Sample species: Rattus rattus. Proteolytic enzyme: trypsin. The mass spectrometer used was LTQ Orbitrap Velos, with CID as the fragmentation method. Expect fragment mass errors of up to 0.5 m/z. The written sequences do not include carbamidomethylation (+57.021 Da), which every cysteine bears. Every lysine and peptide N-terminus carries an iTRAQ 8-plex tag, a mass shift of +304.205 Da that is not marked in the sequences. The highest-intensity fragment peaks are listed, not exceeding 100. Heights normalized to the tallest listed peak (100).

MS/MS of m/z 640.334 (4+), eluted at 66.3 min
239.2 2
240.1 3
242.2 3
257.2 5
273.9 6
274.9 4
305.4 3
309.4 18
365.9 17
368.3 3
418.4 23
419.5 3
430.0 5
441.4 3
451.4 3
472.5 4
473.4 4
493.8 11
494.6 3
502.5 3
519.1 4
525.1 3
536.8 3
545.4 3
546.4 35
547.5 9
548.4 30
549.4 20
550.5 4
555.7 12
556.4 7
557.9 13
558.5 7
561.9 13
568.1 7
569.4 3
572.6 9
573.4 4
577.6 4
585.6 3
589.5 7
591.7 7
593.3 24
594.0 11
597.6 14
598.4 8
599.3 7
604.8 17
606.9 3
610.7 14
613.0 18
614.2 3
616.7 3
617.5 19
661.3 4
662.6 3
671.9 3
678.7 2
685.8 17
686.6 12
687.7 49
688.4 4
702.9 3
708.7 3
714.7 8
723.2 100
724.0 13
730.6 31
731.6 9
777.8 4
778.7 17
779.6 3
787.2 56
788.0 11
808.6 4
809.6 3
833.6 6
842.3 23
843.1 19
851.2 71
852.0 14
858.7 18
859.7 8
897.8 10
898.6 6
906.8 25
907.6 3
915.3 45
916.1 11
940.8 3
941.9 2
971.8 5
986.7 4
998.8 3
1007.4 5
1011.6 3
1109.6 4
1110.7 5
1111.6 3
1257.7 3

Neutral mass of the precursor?
With 1.00728 as the proton mass, (m/z − 1.00728) × 4 = 2557.307 Da.

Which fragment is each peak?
{"y10++": 572.6, "y12++": 687.7, "y13++": 723.2, "y14++": 787.2, "y15++": 851.2, "y16++": 915.3, "y16+++": 610.7, "b1": 418.4, "b2": 546.4, "b3": 617.5, "b3++": 309.4, "b4": 730.6, "b4++": 365.9, "b5": 858.7, "b6": 986.7, "b6++": 493.8, "b7++": 557.9, "a3": 589.5, "y19+++ or y13-NH3++": 714.7, "b1 13C": 419.5, "b2 13C": 547.5, "b4 13C": 731.6, "b5 13C": 859.7}

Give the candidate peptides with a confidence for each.
IQALQQQADDAEDRAQGLQR
Assignment confidence: high
Alternatives: n/a

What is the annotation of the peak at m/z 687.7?
The signal at m/z 687.7 is annotated y12++: the last 12 residues (DDAEDRAQGLQR), charge 2+.

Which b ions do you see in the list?
b1, b2, b3, b4, b5, b6 and b7.